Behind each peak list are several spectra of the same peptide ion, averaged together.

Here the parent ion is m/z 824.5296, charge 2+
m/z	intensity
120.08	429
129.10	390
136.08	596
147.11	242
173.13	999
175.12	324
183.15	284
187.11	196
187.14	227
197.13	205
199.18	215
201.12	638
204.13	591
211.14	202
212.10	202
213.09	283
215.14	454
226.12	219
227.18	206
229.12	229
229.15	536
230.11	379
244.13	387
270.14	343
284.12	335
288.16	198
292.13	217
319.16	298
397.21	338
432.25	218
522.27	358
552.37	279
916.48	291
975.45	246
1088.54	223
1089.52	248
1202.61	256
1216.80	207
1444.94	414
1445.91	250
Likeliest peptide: LLLRIPVLQGLLDGK
Confidence: strong, 90%
PTMs: none
Chemical formula: C77H138N20O19
Monoisotopic mass: 1647.0447 Da
Intensity explained: 23%
Protein's organism: Escherichia coli
Order taken from the database: L3-G10
Identified fragments:
120.08	429	unassigned
129.10	390	y1-H2O
136.08	596	unassigned
147.11	242	y1
173.13	999	unassigned
175.12	324	unassigned
183.15	284	unassigned
187.11	196	y2-NH3
187.14	227	unassigned
197.13	205	unassigned
199.18	215	a2
201.12	638	unassigned
204.13	591	y2
211.14	202	unassigned
212.10	202	unassigned
213.09	283	unassigned
215.14	454	unassigned
226.12	219	unassigned
227.18	206	b2
229.12	229	unassigned
229.15	536	unassigned
230.11	379	unassigned
244.13	387	unassigned
270.14	343	unassigned
284.12	335	unassigned
288.16	198	unassigned
292.13	217	unassigned
319.16	298	y3
397.21	338	unassigned
432.25	218	y4
522.27	358	unassigned
552.37	279	b10^2
916.48	291	unassigned
975.45	246	unassigned
1088.54	223	unassigned
1089.52	248	unassigned
1202.61	256	unassigned
1216.80	207	unassigned
1444.94	414	b13
1445.91	250	unassigned

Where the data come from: organism=Escherichia coli. Fragmentation mode: HCD.